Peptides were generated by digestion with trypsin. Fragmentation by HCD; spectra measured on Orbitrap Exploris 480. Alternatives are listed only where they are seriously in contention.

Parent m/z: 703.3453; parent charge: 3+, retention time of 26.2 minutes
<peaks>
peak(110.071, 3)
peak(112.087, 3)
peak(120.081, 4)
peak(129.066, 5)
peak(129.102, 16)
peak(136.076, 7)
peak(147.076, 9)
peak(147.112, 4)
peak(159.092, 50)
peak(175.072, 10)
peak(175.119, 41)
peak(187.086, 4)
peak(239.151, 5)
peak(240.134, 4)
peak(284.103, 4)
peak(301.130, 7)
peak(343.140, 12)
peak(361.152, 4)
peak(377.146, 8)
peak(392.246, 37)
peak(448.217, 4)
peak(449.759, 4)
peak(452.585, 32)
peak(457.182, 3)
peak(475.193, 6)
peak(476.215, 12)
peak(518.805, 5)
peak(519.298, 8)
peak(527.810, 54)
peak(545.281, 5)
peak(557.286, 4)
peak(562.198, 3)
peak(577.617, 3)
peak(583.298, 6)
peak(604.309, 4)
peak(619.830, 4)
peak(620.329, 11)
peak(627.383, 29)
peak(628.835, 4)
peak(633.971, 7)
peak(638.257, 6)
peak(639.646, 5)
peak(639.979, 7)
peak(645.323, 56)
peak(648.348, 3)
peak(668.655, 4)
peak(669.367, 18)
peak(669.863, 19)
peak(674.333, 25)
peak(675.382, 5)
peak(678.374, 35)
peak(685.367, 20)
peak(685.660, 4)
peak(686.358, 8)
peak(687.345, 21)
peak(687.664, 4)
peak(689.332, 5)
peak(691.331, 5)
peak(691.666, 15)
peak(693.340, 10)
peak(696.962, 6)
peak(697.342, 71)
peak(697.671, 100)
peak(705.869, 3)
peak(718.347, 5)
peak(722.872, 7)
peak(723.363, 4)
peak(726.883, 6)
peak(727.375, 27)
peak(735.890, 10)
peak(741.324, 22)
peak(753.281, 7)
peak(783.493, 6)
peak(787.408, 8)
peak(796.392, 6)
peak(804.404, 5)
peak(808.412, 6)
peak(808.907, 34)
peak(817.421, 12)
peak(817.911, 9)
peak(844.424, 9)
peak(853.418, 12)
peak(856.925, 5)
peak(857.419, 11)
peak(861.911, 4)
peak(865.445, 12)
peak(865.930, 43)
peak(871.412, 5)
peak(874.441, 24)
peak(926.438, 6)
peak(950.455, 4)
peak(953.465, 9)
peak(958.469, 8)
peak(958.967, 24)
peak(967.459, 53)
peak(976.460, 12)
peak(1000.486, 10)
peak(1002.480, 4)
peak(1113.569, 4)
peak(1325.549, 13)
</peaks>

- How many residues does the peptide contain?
  17 amino acid residues.

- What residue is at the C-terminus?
  R, arginine.

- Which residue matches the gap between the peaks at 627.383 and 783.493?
  Taking the difference yields 156.110, in agreement with arginine (R), residue mass 156.101.

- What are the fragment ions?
  - 175.12: y1
- 627.38: y5
- 783.49: y6
- 392.25: y6(2+)
- 449.76: y7(2+)
- 527.81: y8(2+)
- 628.84: y10(2+)
- 678.37: y11(2+)
- 735.89: y12(2+)
- 817.42: y13(2+)
- 874.44: y14(2+)
- 583.30: y14(3+)
- 645.32: y15(3+)
- 674.33: y16(3+)
- 175.07: b2
- 361.15: b3
- 475.19: b4
- 638.26: b5
- 753.28: b6
- 1325.55: b11
- 741.32: b12(2+)
- 967.46: b16(2+)
- 518.81: y8-H2O(2+)
- 519.30: y8-NH3(2+)
- 619.83: y10-H2O(2+)
- 620.33: y10-NH3(2+)
- 669.37: y11-H2O(2+)
- 669.86: y11-NH3(2+)
- 726.88: y12-H2O(2+)
- 727.38: y12-NH3(2+)
- 808.41: y13-H2O(2+)
- 808.91: y13-NH3(2+)
- 865.45: y14-H2O(2+)
- 865.93: y14-NH3(2+)
- 958.97: y15-NH3(2+)
- 1002.48: y16-NH3(2+)
- 343.14: b3-H2O
- 457.18: b4-H2O
- 147.08: a2
- 697.34: p-H2O(3+)
- 697.67: p-NH3(3+)
- 301.13: internal WN
- 112.09: imm. R-NH3
- 136.08: imm. Y
- 159.09: imm. W

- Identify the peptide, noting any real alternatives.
  1) SSWNYDVSDRDRPLLER 99%